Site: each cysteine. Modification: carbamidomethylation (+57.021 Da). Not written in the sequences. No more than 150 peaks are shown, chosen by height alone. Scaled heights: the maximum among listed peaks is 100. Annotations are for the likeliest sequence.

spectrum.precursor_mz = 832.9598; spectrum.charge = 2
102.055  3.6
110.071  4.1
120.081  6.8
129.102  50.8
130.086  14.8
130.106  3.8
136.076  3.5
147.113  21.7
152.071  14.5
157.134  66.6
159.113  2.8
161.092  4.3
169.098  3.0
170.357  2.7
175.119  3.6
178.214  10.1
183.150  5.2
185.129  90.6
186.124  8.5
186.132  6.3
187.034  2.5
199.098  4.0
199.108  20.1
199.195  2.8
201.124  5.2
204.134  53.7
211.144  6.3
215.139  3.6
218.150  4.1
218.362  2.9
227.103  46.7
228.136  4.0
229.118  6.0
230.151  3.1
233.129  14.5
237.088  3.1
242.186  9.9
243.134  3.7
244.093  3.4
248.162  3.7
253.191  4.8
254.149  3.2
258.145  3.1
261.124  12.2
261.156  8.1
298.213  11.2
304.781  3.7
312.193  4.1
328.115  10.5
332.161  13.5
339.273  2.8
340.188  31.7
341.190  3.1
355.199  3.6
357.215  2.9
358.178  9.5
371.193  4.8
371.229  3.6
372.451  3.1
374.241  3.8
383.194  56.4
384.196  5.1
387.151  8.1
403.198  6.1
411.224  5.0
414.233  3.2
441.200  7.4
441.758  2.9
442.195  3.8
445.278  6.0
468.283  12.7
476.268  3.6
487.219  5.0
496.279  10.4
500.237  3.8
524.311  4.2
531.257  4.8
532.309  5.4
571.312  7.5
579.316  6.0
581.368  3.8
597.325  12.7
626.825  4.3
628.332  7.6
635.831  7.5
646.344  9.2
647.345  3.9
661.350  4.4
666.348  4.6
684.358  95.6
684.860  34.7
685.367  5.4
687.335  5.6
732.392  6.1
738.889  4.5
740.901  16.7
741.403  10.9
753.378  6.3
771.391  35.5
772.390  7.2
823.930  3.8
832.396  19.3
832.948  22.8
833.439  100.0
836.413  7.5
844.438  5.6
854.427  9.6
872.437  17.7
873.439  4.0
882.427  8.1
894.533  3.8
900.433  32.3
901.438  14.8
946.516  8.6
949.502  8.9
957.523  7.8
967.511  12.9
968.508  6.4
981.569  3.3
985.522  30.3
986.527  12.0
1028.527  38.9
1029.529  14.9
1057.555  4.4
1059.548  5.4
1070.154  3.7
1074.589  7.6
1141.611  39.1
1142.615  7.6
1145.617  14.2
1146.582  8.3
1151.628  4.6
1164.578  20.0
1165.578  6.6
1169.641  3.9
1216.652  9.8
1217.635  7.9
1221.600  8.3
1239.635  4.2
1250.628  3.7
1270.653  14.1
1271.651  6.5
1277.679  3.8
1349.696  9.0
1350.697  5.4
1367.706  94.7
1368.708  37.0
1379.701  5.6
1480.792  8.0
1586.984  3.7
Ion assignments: none
Peptide: unidentified
Neutral mass: 1663.905 Da

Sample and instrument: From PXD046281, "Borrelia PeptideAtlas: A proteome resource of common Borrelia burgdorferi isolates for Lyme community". The sample derives from Borreliella burgdorferi. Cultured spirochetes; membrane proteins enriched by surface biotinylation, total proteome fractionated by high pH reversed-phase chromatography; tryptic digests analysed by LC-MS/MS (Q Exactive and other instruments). Experimental condition: run type: fraction series; strain: B31-5A4; extract: total proteome, high pH reversed-phase fractionation; fraction: fraction 6.